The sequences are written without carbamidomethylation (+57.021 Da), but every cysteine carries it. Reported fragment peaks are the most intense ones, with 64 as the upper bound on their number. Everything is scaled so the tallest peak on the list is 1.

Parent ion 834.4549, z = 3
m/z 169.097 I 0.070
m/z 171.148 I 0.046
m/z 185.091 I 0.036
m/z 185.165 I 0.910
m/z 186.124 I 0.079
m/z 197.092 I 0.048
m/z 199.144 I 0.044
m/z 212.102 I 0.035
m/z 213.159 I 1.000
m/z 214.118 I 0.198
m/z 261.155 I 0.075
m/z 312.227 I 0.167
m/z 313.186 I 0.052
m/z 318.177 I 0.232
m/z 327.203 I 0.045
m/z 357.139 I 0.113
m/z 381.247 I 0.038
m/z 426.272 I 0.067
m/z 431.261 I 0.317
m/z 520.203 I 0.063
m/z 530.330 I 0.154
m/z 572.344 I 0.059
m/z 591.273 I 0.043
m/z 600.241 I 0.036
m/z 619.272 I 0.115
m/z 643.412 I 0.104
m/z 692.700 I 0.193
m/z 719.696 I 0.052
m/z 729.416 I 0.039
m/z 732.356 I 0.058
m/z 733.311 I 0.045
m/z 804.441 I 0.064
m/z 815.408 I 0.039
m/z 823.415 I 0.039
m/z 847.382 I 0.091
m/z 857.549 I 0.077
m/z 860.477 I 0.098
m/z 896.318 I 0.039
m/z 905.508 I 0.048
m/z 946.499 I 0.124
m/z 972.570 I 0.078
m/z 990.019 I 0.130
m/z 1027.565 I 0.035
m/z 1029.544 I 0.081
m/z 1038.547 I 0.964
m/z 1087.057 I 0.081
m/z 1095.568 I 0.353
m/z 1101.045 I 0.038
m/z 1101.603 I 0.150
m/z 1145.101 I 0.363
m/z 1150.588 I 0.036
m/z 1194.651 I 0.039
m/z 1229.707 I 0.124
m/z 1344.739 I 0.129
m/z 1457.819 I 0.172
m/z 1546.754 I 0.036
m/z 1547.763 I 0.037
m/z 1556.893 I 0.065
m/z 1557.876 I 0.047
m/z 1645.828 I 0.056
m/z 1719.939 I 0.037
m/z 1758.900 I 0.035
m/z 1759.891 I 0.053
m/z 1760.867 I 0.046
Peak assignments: 261.155 y2, 318.177 y3, 431.261 y4, 530.330 y5, 643.412 y6, 857.549 y8, 972.570 y9, 1101.603 y10, 1229.707 y11, 1344.739 y12, 1457.819 y13, 729.416 y13++, 1556.893 y14, 1719.939 y15, 860.477 y15++, 946.499 y17++, 990.019 y18++, 1038.547 y19++, 1095.568 y20++, 1145.101 y21++, 213.159 b2, 312.227 b3, 426.272 b4, 1029.544 y19-H2O++, 1087.057 y20-NH3++, 185.165 a2, 171.148 int(VV-CO), 185.091 int(PS), 186.124 int(VN-CO), 199.144 int(VV), 212.102 int(NP), 214.118 int(VN), 313.186 int(VVN), 357.139 int(PSGD), 520.203 int(PSGDY), 619.272 int(PSGDYV)
Candidates, best first:
1. IVVNPSGDYVLDKEDTLLVLGNK (confidence 99%)
Elemental formula: C112H185N27O37
Theoretical neutral mass: 2500.3425 Da
Error: +0.2 ppm
Protein: TrkA family potassium uptake protein (aq_1503, O67473)
Precursor neutral mass: 2500.343 Da
Order not fixed by the main ion series: I1-V2, G7-D8, T16-L17, N22-K23

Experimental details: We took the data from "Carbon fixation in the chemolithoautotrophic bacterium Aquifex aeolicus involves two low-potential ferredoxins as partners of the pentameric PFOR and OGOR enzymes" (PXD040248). The specimen is from Aquifex aeolicus. Cleaved with trypsin. Data were collected with HCD fragmentation on Q Exactive.